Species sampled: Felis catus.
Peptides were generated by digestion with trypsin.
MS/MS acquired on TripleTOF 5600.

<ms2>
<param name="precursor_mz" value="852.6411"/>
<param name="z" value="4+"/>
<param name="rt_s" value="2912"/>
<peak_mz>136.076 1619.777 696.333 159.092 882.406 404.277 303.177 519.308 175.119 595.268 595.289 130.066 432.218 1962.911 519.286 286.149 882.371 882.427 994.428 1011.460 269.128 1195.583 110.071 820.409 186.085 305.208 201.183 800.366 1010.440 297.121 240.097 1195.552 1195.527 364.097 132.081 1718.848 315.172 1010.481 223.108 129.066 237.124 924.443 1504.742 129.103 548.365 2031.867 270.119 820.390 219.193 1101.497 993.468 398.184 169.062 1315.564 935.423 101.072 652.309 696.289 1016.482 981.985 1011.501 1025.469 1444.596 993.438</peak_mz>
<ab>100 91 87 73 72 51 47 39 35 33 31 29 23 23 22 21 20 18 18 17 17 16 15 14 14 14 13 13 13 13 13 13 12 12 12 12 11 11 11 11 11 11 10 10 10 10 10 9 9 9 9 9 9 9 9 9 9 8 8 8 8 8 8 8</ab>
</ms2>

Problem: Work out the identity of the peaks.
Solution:
175.12,y1 +R
303.18,y2 +Q
432.22,y3 +E
595.29,y4 +Y
696.33,y5 +T
882.41,y6 +W
1010.48,y7 +Q
1195.55,y9 +GQ
404.28,b1 +(itraq8)-V
519.31,b2 +D
820.41,b4 +WD
935.42,b5 +D
1504.74,b9
1619.78,b10 +D
1718.85,b11 +V
924.44,b12(2+) +E
1962.91,b13 +D
1025.47,b14(2+) +S
286.15,y2-17
993.44,y7-17
1016.48,b14-18(2+)
186.09,internal GQ
101.07,imm(Q)
136.08,imm(Y)
159.09,imm(W)

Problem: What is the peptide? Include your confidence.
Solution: (itraq8)-VDWDDRWINDVEDSYGQQWTYEQR (99%)

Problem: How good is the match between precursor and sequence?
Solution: The deviation from the calculated m/z of 852.6431 is -2.4 ppm.

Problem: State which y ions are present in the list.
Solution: y1, y2, y3, y4, y5, y6, y7 and y9.

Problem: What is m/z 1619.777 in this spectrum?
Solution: m/z 1619.777 is labelled b10, which refers to the first 10 residues (VDWDDRWIND), charge 1+.